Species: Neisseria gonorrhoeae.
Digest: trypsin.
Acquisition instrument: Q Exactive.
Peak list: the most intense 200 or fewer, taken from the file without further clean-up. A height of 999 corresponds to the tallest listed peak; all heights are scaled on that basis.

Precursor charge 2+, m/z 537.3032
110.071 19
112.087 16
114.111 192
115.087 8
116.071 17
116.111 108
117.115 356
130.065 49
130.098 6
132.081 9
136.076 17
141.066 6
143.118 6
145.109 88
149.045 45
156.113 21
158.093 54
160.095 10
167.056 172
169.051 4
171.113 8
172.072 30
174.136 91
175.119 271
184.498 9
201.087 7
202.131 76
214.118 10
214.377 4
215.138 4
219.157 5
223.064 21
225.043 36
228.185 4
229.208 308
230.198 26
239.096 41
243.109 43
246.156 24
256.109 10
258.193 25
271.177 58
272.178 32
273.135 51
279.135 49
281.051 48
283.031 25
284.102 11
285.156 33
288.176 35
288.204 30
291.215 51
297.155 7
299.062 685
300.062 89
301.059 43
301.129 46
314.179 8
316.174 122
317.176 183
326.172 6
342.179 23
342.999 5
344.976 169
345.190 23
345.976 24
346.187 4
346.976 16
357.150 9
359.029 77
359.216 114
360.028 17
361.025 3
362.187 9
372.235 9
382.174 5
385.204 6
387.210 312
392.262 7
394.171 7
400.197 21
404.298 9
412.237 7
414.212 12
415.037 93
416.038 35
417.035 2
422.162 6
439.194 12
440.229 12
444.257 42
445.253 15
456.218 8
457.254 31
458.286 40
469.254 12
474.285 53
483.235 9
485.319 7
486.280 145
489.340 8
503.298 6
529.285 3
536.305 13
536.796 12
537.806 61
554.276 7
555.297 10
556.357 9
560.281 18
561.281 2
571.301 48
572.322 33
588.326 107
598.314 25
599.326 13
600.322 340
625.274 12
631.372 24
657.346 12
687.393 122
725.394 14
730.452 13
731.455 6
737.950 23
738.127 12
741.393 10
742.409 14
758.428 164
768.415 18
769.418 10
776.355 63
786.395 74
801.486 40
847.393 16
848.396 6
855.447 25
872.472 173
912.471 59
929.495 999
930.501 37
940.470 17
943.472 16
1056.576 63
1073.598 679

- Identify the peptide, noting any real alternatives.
  (+144.10)-GNAVNWIR
How sure: firm, 99%

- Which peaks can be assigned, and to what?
  175.12 → y1
288.20 → y2
474.29 → y3
588.33 → y4
687.39 → y5
758.43 → y6
872.47 → y7
202.13 → b1
316.17 → b2
387.21 → b3
486.28 → b4
600.32 → b5
786.40 → b6
158.09 → y1-NH3
271.18 → y2-NH3
457.25 → y3-NH3
571.30 → y4-NH3
855.45 → y7-NH3
469.25 → b4-NH3
174.14 → a1
288.18 → a2
359.22 → a3
458.29 → a4
1073.60 → precursor
285.16 → int(NAV)
400.20 → int(VNW)
414.21 → int(NWI)
112.09 → Imm-R-NH3
145.11 → tag ion
114.11 → reporter ion
116.11 → reporter ion
117.12 → reporter ion

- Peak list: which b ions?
  b1, b2, b3, b4, b5 and b6.

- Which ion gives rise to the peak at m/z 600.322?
  Ion: b5. m/z: 600.322. Corresponds to the first 5 residues (GNAVN), charge 1+.

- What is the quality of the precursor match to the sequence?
  Theory gives m/z 537.3023; the error is then +1.8 ppm.